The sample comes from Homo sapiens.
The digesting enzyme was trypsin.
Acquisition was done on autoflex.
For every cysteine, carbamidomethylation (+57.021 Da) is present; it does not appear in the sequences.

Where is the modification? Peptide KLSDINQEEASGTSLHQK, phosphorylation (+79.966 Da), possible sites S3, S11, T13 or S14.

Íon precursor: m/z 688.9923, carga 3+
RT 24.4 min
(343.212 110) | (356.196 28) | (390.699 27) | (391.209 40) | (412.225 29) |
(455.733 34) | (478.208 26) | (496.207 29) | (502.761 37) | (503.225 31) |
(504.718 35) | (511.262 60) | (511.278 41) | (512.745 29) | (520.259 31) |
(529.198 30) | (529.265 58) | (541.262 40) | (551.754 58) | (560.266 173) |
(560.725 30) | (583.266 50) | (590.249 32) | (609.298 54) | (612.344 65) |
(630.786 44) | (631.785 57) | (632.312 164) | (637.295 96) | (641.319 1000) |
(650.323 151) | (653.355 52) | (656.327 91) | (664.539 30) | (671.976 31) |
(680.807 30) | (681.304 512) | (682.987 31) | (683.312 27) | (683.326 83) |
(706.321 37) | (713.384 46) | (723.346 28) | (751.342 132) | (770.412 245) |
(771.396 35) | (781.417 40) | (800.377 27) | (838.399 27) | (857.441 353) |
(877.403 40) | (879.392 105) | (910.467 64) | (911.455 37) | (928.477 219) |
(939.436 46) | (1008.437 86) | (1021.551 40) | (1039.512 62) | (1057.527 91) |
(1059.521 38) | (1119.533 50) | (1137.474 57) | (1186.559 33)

Localized to S3: KLS(ph)DINQEEASGTSLHQK. A modification at S3 accounts for b(6) at 751.342, y(8) at 857.441 and b(7) at 879.392, whereas one at S11 does not. S3 accounts for b(6) at 751.342, y(7) at 770.412 and y(8) at 857.441, which T13 cannot do. When tested against b(6) at 751.342, y(7) at 770.412 and y(8) at 857.441, the placement at S3 holds and the placement at S14 does not.

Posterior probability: 0.99
Ion assignments:
b(7)-H3PO4++ 391.209
y(3) 412.225
b(8)-H3PO4++ 455.733
b(8)-NH3++ 496.207
b(8)++ 504.718
b(9)-H3PO4++ 520.259
y(10)++ 529.265
b(9)-NH3++ 560.725
a(5) 609.298
y(5) 612.344
b(5) 637.295
b(6)-H3PO4 653.355
p-H3PO4+++ 656.327
p-H2O+++ 682.987
p-NH3+++ 683.312
y(13)-NH3++ 706.321
y(6) 713.384
b(6) 751.342
y(7) 770.412
y(14)++ 771.396
b(7)-H3PO4 781.417
y(8) 857.441
b(7) 879.392
b(8)-H3PO4 910.467
y(9)-NH3 911.455
y(9) 928.477
b(8) 1008.437
b(9)-H3PO4 1039.512
y(10) 1057.527
b(9) 1137.474
y(11) 1186.559